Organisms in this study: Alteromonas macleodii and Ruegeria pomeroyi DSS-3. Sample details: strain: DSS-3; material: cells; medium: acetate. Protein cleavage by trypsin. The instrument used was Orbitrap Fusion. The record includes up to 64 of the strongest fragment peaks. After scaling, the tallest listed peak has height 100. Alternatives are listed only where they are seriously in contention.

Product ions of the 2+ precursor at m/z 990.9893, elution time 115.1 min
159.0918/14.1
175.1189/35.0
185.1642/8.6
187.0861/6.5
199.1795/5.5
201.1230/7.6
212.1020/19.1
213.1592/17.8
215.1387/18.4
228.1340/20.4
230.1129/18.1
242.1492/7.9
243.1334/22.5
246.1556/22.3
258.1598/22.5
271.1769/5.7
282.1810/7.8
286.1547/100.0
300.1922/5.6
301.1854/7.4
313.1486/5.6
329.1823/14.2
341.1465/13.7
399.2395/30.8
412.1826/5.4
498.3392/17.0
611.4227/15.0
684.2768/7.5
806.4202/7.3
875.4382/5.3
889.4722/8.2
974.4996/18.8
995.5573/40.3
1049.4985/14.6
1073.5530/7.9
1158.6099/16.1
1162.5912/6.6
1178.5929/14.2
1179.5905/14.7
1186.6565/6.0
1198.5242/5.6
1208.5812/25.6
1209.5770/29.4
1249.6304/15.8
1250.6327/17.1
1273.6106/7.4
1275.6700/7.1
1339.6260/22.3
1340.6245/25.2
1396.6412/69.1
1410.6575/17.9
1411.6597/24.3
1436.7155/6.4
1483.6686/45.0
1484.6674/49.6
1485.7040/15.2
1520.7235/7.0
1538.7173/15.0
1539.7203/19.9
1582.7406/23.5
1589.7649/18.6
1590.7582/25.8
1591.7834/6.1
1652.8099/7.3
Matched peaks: W immonium at 159.0918; y1 at 175.1189; a2 at 258.1598; internal IVS-H2O at 282.1810; b2 at 286.1547; internal IVS at 300.1922; internal TLN at 329.1823; b3 at 399.2395; y7 at 806.4202; y12 at 1396.6412; y13 at 1483.6686; y13 isotope at 1484.6674; y14 at 1582.7406
Leading candidate: VWIVSPTTC[+57.0215]MATLNTMR
Estimated probability: 0.90
Formula: C85H141N23O25S3 | Theoretical neutral mass: 1979.9631 Da | Precursor mass error: +0.5 ppm | Intensity explained: 37% | Cleavages seen: 6 of 16 | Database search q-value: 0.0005 | Source protein: DNA recombination protein RmuC homolog (SPO3361, Q5LN51) | Protein positions: 308-324 | Order not shown by the fragments: V1-W2, P6-M10, A11-M16
Probable second peptide in the scan: AGVYPDQAGFAATWALDAR, charge 2, m/z 990.48; its peaks: b3 at 228.1340; y2 at 246.1556; y9 at 974.4996; y11 at 1178.5929; y12 at 1249.6304; y15 at 1589.7649